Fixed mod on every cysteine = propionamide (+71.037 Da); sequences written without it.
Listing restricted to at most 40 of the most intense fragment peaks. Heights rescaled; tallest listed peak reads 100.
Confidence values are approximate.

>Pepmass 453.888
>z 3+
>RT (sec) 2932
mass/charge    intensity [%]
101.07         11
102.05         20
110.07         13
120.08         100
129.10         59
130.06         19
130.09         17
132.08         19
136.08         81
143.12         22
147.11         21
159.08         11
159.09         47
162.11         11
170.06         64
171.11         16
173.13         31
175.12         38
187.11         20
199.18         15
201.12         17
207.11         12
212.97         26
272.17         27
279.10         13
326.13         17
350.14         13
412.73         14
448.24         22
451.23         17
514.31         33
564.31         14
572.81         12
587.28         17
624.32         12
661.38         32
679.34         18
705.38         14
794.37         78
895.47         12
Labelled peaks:
120.08 → immonium F
136.08 → immonium Y
159.09 → immonium W
175.12 → y1
514.31 → y4
661.38 → y5
272.17 → y2
448.24 → y7++
587.28 → y9++
412.73 → y6++
350.14 → YDA internal
895.47 → y7
Putative peptide: WYDAYFNKPR 99%
Chemical formula: C66H86N16O16; Monoisotopic mass: 1358.6408 Da; Matched intensity: 41%; Species: Bos taurus; Observed mass: 1358.642 Da; Residues the ladder does not order: Y2-D3, N7-K8

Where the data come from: organism=Bos taurus. Sample conditions: strain: German Holstein; material: kidney cortex and medulla; medium: total mixed ration, 15% crude protein. Proteins were proteolysed with trypsin. Spectrometer: Q Exactive HF.